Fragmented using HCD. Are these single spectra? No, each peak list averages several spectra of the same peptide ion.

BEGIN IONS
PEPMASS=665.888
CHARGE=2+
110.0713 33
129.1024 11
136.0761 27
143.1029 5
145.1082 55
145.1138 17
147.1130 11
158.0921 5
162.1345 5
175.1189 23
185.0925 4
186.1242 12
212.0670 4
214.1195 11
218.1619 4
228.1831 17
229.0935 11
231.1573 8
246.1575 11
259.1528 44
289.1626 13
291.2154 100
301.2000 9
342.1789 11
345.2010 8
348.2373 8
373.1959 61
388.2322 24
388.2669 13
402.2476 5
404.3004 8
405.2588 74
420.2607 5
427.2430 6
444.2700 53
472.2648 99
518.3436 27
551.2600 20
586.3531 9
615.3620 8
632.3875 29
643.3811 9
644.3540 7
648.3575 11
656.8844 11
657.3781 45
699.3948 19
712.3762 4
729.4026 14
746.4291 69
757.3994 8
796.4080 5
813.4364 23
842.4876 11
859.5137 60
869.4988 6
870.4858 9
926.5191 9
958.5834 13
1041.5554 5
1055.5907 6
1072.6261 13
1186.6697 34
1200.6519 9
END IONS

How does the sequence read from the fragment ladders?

The precursor has m/z 665.888 and charge 2+, which gives a neutral mass of 1329.761 Da.

y ions in order from the C-terminus, measured from water plus a proton (19.018):
y1 291.2154: +272.1976 = K(+144.10)
y2 405.2588: +114.0434 = N
y3 518.3436: +113.0848 = L/I
y4 632.3875: +114.0439 = N
y5 746.4291: +114.0416 = N
y6 859.5137: +113.0846 = L/I
y7 958.5834: +99.0697 = V
y8 1072.6261: +114.0427 = N
From the last y ion to the whole peptide (MH+): 258.14 = N with the terminal +144.10

b-ion ladder, read starting at the N-terminus, from a single proton (1.007):
b1 259.1528: +258.1455 = N with the terminal +144.10
b2 373.1959: +114.0431 = N
b3 472.2648: +99.0689 = V
b5 699.3948: +227.1300 = possibly A + R, or L/I + N, or Q + V (order not shown)
b6 813.4364: +114.0416 = N
b7 926.5191: +113.0827 = L/I
Delta mass, final b ion to full peptide (MH+ minus water): 386.24 = possibly K(+144.10) + N (order not shown)

The spectrum is assigned to [iTRAQ4plex]-NNVINNINK[iTRAQ4plex], calculated mass 1329.761 Da. The ladders do not distinguish L from I.

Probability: 99%
Peak annotations: 145.11 is whole tag | 186.12 is NV-CO internal | 214.12 is NV internal | 229.09 is NN internal | 231.16 is a1 | 259.15 is b1 | 291.22 is y1 | 342.18 is INN internal | 345.20 is a2 | 373.20 is b2 | 388.23 is y2-NH3 | 405.26 is y2 | 444.27 is a3 | 472.26 is b3 | 518.34 is y3 | 615.36 is y4-NH3 | 632.39 is y4 | 656.88 is precursor-H2O^2 | 657.38 is precursor-NH3^2 | 699.39 is b5 | 729.40 is y5-NH3 | 746.43 is y5 | 796.41 is b6-NH3 | 813.44 is b6 | 842.49 is y6-NH3 | 859.51 is y6 | 926.52 is b7 | 958.58 is y7 | 1055.59 is y8-NH3 | 1072.63 is y8